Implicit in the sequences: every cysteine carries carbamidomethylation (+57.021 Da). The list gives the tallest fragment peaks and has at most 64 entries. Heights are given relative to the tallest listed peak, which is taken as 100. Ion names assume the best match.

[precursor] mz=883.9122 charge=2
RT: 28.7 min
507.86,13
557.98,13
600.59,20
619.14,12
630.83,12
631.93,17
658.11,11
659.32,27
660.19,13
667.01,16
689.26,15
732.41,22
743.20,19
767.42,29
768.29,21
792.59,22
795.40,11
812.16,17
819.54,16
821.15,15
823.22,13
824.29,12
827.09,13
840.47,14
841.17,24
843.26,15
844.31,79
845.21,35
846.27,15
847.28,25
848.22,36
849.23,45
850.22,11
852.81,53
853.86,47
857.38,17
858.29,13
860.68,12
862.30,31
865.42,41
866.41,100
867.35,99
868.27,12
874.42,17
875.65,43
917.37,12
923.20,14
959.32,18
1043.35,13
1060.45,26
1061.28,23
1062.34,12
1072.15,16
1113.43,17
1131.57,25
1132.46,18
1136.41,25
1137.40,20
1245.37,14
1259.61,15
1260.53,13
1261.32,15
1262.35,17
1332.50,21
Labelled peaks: b6-NH3 619.14, y5 659.32, y5 isotope 660.19, y12²⁺ 667.01, b7-H2O 689.26, y13²⁺ 732.41, y7 844.31, y7 isotope 845.21, prec-NH3²⁺ 875.65, b9 923.20, y8 959.32, y9 1060.45, y10 1131.57, y10 isotope 1132.46, y11 1245.37, y12 1332.50
Ranking:
* MTAMSNATDNANELKR | almost certain
PTMs: none
Molecular formula: C69H119N23O27S2
Calculated monoisotopic mass: 1765.8087 Da
Error: +0.6 ppm
Bonds covered: 8 of 15
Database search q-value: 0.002
Neutral mass: 1765.810 Da
Stretches of unproven order: M1-A3, N10-A11, N12-R16

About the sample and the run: Enzyme: trypsin. Fragment ions were generated by CID. MS2 resolution: low (0.5 m/z tolerance).